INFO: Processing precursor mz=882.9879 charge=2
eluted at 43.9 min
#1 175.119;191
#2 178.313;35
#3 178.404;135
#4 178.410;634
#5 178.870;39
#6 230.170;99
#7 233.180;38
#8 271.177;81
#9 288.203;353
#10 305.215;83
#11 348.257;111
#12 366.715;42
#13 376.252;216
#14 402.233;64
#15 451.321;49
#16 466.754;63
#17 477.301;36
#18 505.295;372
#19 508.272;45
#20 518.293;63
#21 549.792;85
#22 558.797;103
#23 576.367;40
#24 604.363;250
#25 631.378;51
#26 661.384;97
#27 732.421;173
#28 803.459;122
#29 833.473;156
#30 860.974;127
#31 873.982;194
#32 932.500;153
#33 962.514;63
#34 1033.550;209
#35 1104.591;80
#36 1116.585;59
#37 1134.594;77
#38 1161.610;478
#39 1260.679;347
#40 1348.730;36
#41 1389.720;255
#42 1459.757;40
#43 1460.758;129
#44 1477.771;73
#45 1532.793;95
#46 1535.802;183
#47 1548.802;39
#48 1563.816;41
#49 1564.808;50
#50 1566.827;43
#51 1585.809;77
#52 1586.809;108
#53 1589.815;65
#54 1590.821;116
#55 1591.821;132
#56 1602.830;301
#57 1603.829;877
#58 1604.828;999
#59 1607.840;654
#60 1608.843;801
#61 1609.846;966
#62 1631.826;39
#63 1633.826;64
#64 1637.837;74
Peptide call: (tmtpro)-AEVGAAETTLTELR
Estimated probability: 0.99
PTMs: a TMTpro tag on the N-terminus | Theoretical neutral mass: 1763.9590 Da | Precursor mass error: +1.3 ppm | Share of listed intensity explained: 38% | Bonds covered: 13 of 13 | Organism: Homo sapiens | Observed mass: 1763.961 Da | Peptide ends: one end was not made by the enzyme | Stretches of unproven order: none
What each peak is: y11 = 1161.610, b2 = 505.295, y2 = 288.203, y12 = 1260.679, y13 = 1389.720, b3 = 604.363, b1 = 376.252, b8 = 1033.550, precursor-H2O²⁺ = 873.982, y1 = 175.119, b5 = 732.421, y7 = 833.473, b7 = 932.500, b6 = 803.459, a1 = 348.257, b4 = 661.384, intact tag = 305.215, y2-NH3 = 271.177, y10 = 1104.591, b9 = 1134.594, b12 = 1477.771, y4 = 518.293, y8 = 962.514, b9-H2O = 1116.585, y5 = 631.378, y9-H2O²⁺ = 508.272, b12-H2O = 1459.757, a3 = 576.367, a2 = 477.301, b11 = 1348.730

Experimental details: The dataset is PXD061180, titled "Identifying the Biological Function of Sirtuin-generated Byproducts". The biological material was derived from Homo sapiens. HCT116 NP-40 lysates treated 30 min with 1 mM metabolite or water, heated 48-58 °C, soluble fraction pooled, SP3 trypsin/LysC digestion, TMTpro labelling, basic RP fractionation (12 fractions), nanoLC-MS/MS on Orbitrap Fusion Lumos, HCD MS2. Sample details: strain: HCT116; material: cell lysate; extract: soluble fraction after 48-58 °C heat gradient; multiplexed treatments: water control, O-acetyl-ADP-ribose, ADP-ribose, nicotinamide, NAD, AMP (1 mM each). For digestion, trypsin was used. Which instrument and fragmentation? Orbitrap Fusion Lumos and HCD.